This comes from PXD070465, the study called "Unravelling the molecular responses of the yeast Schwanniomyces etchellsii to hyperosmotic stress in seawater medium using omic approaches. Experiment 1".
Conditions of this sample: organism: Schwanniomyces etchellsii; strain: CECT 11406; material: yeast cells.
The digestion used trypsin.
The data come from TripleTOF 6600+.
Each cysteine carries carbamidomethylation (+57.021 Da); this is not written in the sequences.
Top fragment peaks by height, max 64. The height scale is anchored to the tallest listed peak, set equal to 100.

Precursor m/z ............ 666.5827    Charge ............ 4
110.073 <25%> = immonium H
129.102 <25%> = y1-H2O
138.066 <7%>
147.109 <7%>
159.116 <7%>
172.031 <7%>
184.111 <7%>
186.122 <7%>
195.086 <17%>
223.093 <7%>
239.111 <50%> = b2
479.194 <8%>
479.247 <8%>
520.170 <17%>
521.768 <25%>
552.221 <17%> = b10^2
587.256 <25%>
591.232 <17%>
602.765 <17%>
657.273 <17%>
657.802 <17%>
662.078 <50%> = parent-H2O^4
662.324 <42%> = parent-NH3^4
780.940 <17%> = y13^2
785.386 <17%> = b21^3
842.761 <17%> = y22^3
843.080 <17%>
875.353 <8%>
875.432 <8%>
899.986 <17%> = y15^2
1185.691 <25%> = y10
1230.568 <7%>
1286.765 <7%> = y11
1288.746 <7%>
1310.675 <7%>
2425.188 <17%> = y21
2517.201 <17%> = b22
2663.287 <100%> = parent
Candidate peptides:
* HTSEDASHHTHHTPALDRPLLYK, 0.90
Modified residues: none | Precursor mass error: +0.6 ppm | Bonds covered: 8 of 22 | Measured neutral mass: 2662.302 Da